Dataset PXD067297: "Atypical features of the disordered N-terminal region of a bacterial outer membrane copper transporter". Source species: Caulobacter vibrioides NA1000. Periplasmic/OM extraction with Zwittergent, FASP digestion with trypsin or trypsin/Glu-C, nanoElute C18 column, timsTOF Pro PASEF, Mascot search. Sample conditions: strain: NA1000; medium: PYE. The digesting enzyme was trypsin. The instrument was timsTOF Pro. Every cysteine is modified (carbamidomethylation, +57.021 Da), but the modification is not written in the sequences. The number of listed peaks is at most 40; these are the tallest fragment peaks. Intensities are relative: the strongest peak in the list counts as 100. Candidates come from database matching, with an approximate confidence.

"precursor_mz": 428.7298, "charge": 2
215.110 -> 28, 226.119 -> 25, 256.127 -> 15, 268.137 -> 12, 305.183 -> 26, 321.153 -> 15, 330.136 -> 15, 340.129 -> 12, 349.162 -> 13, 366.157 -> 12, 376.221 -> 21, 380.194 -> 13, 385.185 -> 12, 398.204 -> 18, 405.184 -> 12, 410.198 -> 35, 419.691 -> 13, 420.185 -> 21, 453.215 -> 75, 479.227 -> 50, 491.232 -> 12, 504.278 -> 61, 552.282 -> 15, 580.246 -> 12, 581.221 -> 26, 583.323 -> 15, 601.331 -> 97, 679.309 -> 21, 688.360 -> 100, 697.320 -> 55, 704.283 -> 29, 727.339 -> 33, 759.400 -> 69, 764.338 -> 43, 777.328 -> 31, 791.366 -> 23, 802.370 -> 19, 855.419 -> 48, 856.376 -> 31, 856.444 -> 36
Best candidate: PASPGAATGK
Confidence in the match: 99%
Also possible: none
Modified residues: none
Calculated monoisotopic mass: 855.4450 Da
Precursor error: +0.0 ppm
Explained intensity: 41%
Bonds covered: 7 of 9
From protein: Pyruvate, phosphate dikinase (CCNA_01538, A0A0H3C7L8)
Position in protein: 417-426
Taxon: Caulobacter vibrioides
Measured neutral mass: 855.445 Da
Fragment assignments: int(PGA) 226.119, b3+ 256.127, y3+ 305.183, y4+ 376.221, int(PGAAT) 398.204, b5+ 410.198, y6+ 504.278, b7+ 552.282, y7-H2O+ 583.323, y7+ 601.331, y8+ 688.360, y9+ 759.400